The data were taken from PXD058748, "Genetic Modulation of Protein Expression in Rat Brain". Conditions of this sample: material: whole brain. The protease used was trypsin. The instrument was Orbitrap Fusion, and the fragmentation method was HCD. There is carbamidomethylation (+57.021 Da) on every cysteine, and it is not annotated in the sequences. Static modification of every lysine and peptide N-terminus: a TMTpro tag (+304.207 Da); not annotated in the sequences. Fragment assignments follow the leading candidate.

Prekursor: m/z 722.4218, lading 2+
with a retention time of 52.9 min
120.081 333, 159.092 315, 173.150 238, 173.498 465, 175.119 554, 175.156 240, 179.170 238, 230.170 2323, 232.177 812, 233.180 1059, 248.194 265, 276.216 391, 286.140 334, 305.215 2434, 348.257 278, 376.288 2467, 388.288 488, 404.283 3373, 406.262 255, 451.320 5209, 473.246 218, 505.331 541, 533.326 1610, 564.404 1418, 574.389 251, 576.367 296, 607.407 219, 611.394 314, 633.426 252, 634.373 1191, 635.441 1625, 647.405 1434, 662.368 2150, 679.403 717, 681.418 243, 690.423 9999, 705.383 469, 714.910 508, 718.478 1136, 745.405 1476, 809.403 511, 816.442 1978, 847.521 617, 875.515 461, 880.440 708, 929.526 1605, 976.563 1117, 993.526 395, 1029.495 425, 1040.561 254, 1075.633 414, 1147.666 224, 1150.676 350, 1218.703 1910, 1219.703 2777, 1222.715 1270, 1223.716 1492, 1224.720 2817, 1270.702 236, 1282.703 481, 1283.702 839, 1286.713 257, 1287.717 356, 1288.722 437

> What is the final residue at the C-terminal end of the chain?
Lysine, K.

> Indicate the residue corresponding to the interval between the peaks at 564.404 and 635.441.
With a residue mass of 71.037, alanine (A) matches the gap of 71.037.

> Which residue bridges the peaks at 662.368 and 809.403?
The two peaks differ by 147.035; this matches methionine (M) with oxidation, residue mass 147.035.

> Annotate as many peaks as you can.
y1 = 451.320 | y2 = 564.404 | y3 = 635.441 | y6 = 1040.561 | b1 = 404.283 | b2 = 533.326 | b3 = 662.368 | b4 = 809.403 | b5 = 880.440 | b6 = 993.526 | y4-CH4SO = 718.478 | y5-CH4SO = 847.521 | y6-CH4SO = 976.563 | b4-CH4SO = 745.405 | b5-CH4SO = 816.442 | b6-CH4SO = 929.526 | a1 = 376.288 | a2 = 505.331 | a3 = 634.373 | precursor-CH4SO^2+ = 690.423 | tag ion = 305.215

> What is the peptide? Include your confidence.
VEEM[Oxidation]AIK
Reliability: very likely, 90%
Other possibilities: VEEM[Oxidation]ALK [long shot, 5%]

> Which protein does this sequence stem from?
Neurofilament medium polypeptide (Nefm, P12839), residues 585 to 591; number of other genes with the same peptide: 1.